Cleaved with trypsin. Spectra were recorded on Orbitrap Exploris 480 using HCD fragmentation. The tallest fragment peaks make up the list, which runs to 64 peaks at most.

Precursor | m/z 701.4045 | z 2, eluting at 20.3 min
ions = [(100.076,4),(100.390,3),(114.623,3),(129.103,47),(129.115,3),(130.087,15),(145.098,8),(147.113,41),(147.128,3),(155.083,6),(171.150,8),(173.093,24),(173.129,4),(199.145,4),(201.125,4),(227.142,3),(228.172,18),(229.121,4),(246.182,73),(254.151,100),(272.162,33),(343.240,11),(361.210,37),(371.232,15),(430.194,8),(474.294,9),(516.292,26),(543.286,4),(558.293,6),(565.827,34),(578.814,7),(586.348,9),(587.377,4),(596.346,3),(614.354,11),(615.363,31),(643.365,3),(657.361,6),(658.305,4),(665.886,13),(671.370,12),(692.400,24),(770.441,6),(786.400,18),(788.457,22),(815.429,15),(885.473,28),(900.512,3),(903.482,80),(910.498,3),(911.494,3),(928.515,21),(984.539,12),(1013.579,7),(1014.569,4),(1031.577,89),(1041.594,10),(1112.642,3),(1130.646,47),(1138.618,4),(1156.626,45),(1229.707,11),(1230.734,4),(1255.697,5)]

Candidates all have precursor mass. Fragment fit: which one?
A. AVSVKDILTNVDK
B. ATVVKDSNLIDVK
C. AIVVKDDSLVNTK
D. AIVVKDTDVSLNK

Candidate B. Totals of matched b and y ions: 5 for A, 24 for B, 3 for C and 3 for D.

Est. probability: 0.99
Peak labels: {"254.151": "b3-H2O", "1031.577": "y9", "903.482": "y8", "246.182": "y2", "129.103": "y1-H2O", "1130.646": "y10", "1156.626": "b11", "147.113": "y1", "361.210": "y3", "565.827": "y10++", "272.162": "b3", "615.363": "y11++", "885.473": "y8-H2O", "516.292": "y9++", "173.093": "b2", "692.400": "precursor-H2O++", "788.457": "y7", "928.515": "b9", "228.172": "y2-H2O", "815.429": "b8", "130.087": "y1-NH3", "371.232": "b4", "665.886": "y12++", "614.354": "b6", "1229.707": "y11", "1041.594": "b10", "474.294": "y4", "145.098": "a2", "171.150": "internal VV-CO", "430.194": "internal DSNL", "578.814": "b11++", "770.441": "y7-H2O", "155.083": "b2-H2O", "1255.697": "b12", "1138.618": "b11-H2O", "587.377": "y5", "201.125": "internal TV", "199.145": "internal VV", "173.129": "internal TV-CO", "229.121": "internal ID", "911.494": "b9-NH3", "1112.642": "y10-H2O", "910.498": "b9-H2O", "596.346": "b6-H2O"}